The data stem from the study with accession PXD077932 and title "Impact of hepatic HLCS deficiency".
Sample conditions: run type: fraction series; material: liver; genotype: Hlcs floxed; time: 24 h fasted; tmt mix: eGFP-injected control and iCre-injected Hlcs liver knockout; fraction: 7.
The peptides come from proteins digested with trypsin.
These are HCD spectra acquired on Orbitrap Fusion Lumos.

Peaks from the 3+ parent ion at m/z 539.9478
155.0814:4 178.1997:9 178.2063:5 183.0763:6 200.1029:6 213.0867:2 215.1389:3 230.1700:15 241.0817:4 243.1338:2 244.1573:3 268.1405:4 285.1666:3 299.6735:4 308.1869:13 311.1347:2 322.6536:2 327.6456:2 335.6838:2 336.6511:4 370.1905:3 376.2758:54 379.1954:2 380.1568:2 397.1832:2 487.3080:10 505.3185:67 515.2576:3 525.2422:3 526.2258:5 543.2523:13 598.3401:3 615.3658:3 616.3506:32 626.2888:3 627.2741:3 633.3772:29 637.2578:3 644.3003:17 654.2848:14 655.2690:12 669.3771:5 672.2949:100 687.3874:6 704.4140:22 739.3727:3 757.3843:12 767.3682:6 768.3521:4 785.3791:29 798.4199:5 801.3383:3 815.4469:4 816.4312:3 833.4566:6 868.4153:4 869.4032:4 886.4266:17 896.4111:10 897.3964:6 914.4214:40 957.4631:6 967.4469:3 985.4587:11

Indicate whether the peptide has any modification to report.
Yes, the peptide is modified: a TMT 6/10/11-plex tag on K11.

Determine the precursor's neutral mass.
A neutral mass of 1616.822 Da follows from (m/z − 1.00728) × 3.

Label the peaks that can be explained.
376.2758 is y1 +K[TMT6plex]; 505.3185 is y2 +E; 633.3772 is y3 +Q; 704.4140 is y4 +A; 833.4566 is y5 +E; 285.1666 is b2 +QR; 543.2523 is b4 +EE; 672.2949 is b5 +E; 336.6511 is b5++; 785.3791 is b6 +I; 914.4214 is b7 +E; 985.4587 is b8 +A; 487.3080 is y2-H2O; 244.1573 is y2-H2O++; 615.3658 is y3-H2O; 616.3506 is y3-NH3; 308.1869 is y3-H2O++; 687.3874 is y4-NH3; 815.4469 is y5-H2O; 816.4312 is y5-NH3; 268.1405 is b2-NH3; 397.1832 is b3-NH3; 525.2422 is b4-H2O; 526.2258 is b4-NH3; 654.2848 is b5-H2O; 655.2690 is b5-NH3; 327.6456 is b5-H2O++; 767.3682 is b6-H2O; 768.3521 is b6-NH3; 896.4111 is b7-H2O; 897.3964 is b7-NH3; 967.4469 is b8-H2O; 515.2576 is a4; 644.3003 is a5; 757.3843 is a6; 886.4266 is a7; 957.4631 is a8; 200.1029 is AQ internal; 215.1389 is EI-CO internal; 243.1338 is EI internal; 230.1700 is tag ion

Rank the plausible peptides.
QREEEIEAQEK[TMT6plex] (confident)